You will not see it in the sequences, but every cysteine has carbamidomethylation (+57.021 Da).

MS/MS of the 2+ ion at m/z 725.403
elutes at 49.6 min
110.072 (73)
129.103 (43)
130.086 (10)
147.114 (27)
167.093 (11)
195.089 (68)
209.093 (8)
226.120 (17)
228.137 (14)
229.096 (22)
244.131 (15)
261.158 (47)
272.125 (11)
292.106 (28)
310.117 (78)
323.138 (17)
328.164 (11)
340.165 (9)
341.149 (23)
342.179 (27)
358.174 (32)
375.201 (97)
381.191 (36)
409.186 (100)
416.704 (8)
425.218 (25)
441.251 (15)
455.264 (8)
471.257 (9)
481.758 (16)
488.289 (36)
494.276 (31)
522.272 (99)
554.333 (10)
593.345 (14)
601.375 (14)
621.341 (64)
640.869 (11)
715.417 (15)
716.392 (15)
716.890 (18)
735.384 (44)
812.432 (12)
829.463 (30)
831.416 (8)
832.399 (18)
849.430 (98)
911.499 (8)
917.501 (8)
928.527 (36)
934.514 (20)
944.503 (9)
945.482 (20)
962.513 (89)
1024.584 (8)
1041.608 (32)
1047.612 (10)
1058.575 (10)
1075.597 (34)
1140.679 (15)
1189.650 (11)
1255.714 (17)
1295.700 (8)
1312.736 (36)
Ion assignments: 110.072 [imm(H)] | 129.103 [y1-H2O] | 130.086 [y1-NH3] | 147.114 [y1] | 167.093 [a2] | 195.089 [b2] | 228.137 [int(NL)] | 229.096 [int(NN)] | 244.131 [y2-NH3] | 261.158 [y2] | 272.125 [int(GDV)] | 292.106 [b3-H2O] | 310.117 [b3] | 328.164 [int(VNN)] | 342.179 [int(NNL)] | 358.174 [y3-NH3] | 375.201 [y3] | 381.191 [a4] | 409.186 [b4] | 416.704 [b8-NH3 2+] | 425.218 [b8 2+] | 441.251 [int(IVNN)] | 455.264 [int(NNLI)] | 471.257 [y4-NH3] | 481.758 [b9 2+] | 488.289 [y4] | 494.276 [a5] | 522.272 [b5] | 593.345 [a6] | 601.375 [y5] | 621.341 [b6] | 715.417 [y6] | 716.392 [p-H2O 2+] | 716.890 [p-NH3 2+] | 735.384 [b7] | 812.432 [y7-NH3] | 829.463 [y7] | 831.416 [b8-H2O] | 832.399 [b8-NH3] | 849.430 [b8] | 911.499 [y8-NH3] | 928.527 [y8] | 934.514 [a9] | 944.503 [b9-H2O] | 945.482 [b9-NH3] | 962.513 [b9] | 1024.584 [y9-NH3] | 1041.608 [y9] | 1058.575 [b10-NH3] | 1075.597 [b10] | 1140.679 [y10] | 1189.650 [b11] | 1255.714 [y11] | 1295.700 [y12-NH3] | 1312.736 [y12]
Sequence: HGDVIVNNLINNK
ID confidence: confident
Competing matches: none in contention
PTMs: none | Molecular formula: C62H104N20O20 | Explained intensity: 94% | Measured neutral mass: 1448.791 Da | Residues the ladder does not order: none

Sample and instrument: Protease for the digest: trypsin. MS instrument: Orbitrap Fusion Lumos | fragmentation: HCD.